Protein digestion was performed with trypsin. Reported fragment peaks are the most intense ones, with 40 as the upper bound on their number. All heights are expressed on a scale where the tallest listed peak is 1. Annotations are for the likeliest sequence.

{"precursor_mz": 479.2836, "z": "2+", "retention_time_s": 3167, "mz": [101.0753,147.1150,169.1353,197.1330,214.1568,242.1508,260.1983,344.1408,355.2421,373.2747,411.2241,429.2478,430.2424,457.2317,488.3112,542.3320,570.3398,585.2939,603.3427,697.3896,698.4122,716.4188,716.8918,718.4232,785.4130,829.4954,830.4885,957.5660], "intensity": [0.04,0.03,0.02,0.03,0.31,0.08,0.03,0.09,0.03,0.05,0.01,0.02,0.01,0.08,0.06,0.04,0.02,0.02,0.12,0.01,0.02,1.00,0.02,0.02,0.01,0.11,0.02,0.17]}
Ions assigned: 147.12 = y(1)+ +K, 260.20 = y(2)+ +L, 603.34 = y(5)+ +VED, 716.42 = y(6)+ +L, 829.50 = y(7)+ +L, 242.15 = b(2)+ +QL, 355.24 = b(3)+ +L, 698.41 = y(6)-H2O+, 101.08 = a(1)+, 214.16 = a(2)+, 957.57 = prec+, 457.23 = internal-LVED, 830.49 = y(7)+ iso1
Best hit: QLLVEDLK
Confidence in the match: probable
Also possible: QLLELVDK, outside chance
More than one sequence is compatible with the scan.
PTMs: none | Chemical formula: C43H76N10O14 | Precursor error: -1.7 ppm | Explained intensity: 83% | Cleavages seen: 5 of 7 | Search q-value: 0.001 | Neutral mass: 956.553 Da | Stretches of unproven order: V4-D6